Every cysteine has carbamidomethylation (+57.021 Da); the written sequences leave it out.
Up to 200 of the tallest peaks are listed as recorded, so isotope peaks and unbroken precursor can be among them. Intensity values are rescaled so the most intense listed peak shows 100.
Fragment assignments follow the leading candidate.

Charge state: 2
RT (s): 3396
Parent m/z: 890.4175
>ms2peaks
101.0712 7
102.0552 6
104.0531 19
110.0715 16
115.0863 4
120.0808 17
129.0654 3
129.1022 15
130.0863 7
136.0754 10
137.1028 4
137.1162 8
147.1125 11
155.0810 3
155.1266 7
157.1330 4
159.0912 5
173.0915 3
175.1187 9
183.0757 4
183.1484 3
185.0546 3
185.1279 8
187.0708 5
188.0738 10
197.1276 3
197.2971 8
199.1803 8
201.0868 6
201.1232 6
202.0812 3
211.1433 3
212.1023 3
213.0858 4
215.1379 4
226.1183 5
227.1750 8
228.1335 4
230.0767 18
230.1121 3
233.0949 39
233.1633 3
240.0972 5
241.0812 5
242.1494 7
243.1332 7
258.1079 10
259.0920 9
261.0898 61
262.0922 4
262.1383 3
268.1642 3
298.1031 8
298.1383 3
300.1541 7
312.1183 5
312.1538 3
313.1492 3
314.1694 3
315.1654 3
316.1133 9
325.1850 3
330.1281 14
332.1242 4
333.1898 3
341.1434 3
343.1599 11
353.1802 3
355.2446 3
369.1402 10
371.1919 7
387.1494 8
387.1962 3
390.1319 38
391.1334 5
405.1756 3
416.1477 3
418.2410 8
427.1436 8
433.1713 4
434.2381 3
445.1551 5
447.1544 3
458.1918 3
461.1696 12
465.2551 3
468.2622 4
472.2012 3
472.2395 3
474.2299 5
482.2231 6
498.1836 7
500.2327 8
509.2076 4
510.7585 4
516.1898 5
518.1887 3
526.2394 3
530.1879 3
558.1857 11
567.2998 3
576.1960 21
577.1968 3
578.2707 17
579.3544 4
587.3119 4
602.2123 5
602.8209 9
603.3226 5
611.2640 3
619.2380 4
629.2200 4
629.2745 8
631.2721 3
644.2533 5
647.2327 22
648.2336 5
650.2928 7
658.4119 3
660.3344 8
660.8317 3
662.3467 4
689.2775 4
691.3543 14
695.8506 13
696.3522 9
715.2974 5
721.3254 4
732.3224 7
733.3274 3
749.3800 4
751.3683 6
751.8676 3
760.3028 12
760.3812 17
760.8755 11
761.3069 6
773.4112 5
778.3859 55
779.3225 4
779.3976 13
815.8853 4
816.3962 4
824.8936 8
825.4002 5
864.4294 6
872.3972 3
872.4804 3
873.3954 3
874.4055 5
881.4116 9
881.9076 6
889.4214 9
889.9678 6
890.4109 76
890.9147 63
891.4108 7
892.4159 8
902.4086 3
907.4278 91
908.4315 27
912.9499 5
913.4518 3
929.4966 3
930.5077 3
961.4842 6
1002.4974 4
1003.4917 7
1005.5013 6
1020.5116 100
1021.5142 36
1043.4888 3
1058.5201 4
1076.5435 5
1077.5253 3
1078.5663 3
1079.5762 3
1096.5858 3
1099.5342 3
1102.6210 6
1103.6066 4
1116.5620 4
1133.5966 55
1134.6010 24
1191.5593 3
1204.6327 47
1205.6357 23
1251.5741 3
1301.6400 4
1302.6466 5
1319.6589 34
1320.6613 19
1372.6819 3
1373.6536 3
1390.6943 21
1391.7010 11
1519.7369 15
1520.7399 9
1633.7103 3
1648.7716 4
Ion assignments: 147.1125 = y1 | 262.1383 = y2 | 418.2410 = y3 | 578.2707 = y4 | 691.3543 = y5 | 778.3859 = y6 | 907.4278 = y7 | 1020.5116 = y8 | 510.7585 = y8(2+) | 1133.5966 = y9 | 567.2998 = y9(2+) | 1204.6327 = y10 | 602.8209 = y10(2+) | 1319.6589 = y11 | 660.3344 = y11(2+) | 1390.6943 = y12 | 695.8506 = y12(2+) | 1519.7369 = y13 | 1648.7716 = y14 | 824.8936 = y14(2+) | 261.0898 = b2 | 390.1319 = b3 | 461.1696 = b4 | 576.1960 = b5 | 647.2327 = b6 | 873.3954 = b8 | 1633.7103 = b14 | 129.1022 = y1-H2O | 130.0863 = y1-NH3 | 1002.4974 = y8-H2O | 1003.4917 = y8-NH3 | 1116.5620 = y9-NH3 | 1301.6400 = y11-H2O | 1372.6819 = y12-H2O | 751.3683 = y13-H2O(2+) | 815.8853 = y14-H2O(2+) | 558.1857 = b5-H2O | 629.2200 = b6-H2O | 233.0949 = a2 | 433.1713 = a4 | 619.2380 = a6 | 881.4116 = precursor-H2O(2+) | 890.4109 = precursor(2+) | 157.1330 = int(AL-CO) | 173.0915 = int(EA-CO) | 183.0757 = int(EA-H2O) | 185.1279 = int(AL) | 187.0708 = int(AD) | 199.1803 = int(LI-CO) | 201.0868 = int(EA) | 201.1232 = int(SL) | 215.1379 = int(IE-CO) | 227.1750 = int(LI) | 241.0812 = int(EE-H2O) | 243.1332 = int(IE) | 258.1079 = int(ADA) | 259.0920 = int(EE) | 298.1031 = int(EAD-H2O) | 300.1541 = int(DAL) | 312.1183 = int(EEA-H2O) | 316.1133 = int(EAD) | 330.1281 = int(EEA) | 371.1919 = int(ADAL) | 387.1494 = int(EADA) | 445.1551 = int(EEAD) | 102.0552 = imm(E) | 104.0531 = imm(M) | 262.0922 = b2 M+1 | 391.1334 = b3 M+1 | 577.1968 = b5 M+1 | 603.3226 = y10(2+) M+1 | 648.2336 = b6 M+1 | 660.8317 = y11(2+) M+1 | 696.3522 = y12(2+) M+1 | 751.8676 = y13-H2O(2+) M+1 | 825.4002 = y14(2+) M+1 | 881.9076 = precursor-H2O(2+) M+1 | 890.9147 = precursor(2+) M+1 | 891.4108 = precursor(2+) M+2 | 908.4315 = y7 M+1 | 1021.5142 = y8 M+1 | 1134.6010 = y9 M+1 | 1205.6357 = y10 M+1 | 1302.6466 = y11-H2O M+1 | 1320.6613 = y11 M+1 | 1391.7010 = y12 M+1 | 1520.7399 = y13 M+1
Peptide candidates:
  MEEADALIESLCRDK (almost certain, 99%)
PTMs: only the fixed ones | Elemental formula: C72H122N20O28S2 | Calculated mass: 1778.8179 Da | Mass error: +1.4 ppm | Cleavages seen: 14 of 14 | Protein: 26S proteasome non-ATPase regulatory subunit 1 (PSMD1, Q99460) | Taxon: Homo sapiens | Observed mass: 1778.820 Da

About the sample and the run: Sample from Homo sapiens. Conditions of this sample: strain: HEK293; material: cells; extract: total proteome; method: SILAC labelling; fraction: 01. Digested with trypsin. How were the ions fragmented? By HCD.